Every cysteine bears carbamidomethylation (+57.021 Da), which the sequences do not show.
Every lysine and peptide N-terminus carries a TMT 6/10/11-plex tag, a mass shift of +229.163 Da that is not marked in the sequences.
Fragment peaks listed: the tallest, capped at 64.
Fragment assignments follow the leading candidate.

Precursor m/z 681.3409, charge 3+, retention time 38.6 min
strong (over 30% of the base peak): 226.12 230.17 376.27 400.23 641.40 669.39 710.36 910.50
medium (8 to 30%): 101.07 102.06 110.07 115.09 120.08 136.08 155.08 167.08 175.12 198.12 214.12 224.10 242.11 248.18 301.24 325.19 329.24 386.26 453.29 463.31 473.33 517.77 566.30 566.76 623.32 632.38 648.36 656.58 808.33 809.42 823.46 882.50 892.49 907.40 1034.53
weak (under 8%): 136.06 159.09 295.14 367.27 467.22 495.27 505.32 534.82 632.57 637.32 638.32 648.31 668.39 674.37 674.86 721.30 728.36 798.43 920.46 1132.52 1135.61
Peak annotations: {"y1 +R": 175.12, "y4 +PGA": 400.23, "y7 +GPS(+79.97)": 721.30, "y8 +S": 808.33, "y9 +V": 907.40, "y11 +PQ": 1132.52, "y11 2+": 566.76, "b1 +V": 329.24, "b2 +G": 386.26, "b4 +PW": 669.39, "b6 +PG": 823.46, "b7 +S": 910.50, "b9 +PQ": 1135.61, "y6-H3PO4": 566.30, "y7-H3PO4": 623.32, "y8-H3PO4": 710.36, "y9-H3PO4": 809.42, "y11-H3PO4": 1034.53, "y11-H3PO4 2+": 517.77, "y14-H3PO4 2+": 638.32, "b7-H2O": 892.49, "a1": 301.24, "a4": 641.40, "a7": 882.50, "GP internal": 155.08, "PQ-CO internal": 198.12, "PGS-H2O internal": 224.10, "PQ internal": 226.12, "PGS internal": 242.11, "PQV internal": 325.19, "PGSPQ internal": 467.22, "imm. Q": 101.07, "imm. W": 159.09, "tag ion": 230.17}
Rank 1: VGPWPGSPQVSGPS(+79.97)PGAR
Conf.: 0.99
Alternative assignments: none
Modifications: phosphorylation on S14 | Monoisotopic mass: 2040.9985 Da | Explained intensity: 70% | Bonds covered: 10 of 17 | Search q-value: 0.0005 | Protein: Mediator of RNA polymerase II transcription subunit 14 (med14, A0A8M1PFL7) | Residues: 1078-1095 | Measured neutral mass: 2041.001 Da | Order taken from the database: P3-W4, P5-G6, P8-Q9, G12-S14, P15-A17

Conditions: The sample comes from Danio rerio. Proteins were cut into peptides with trypsin. The spectra come from Q Exactive Plus, and fragmentation was by HCD.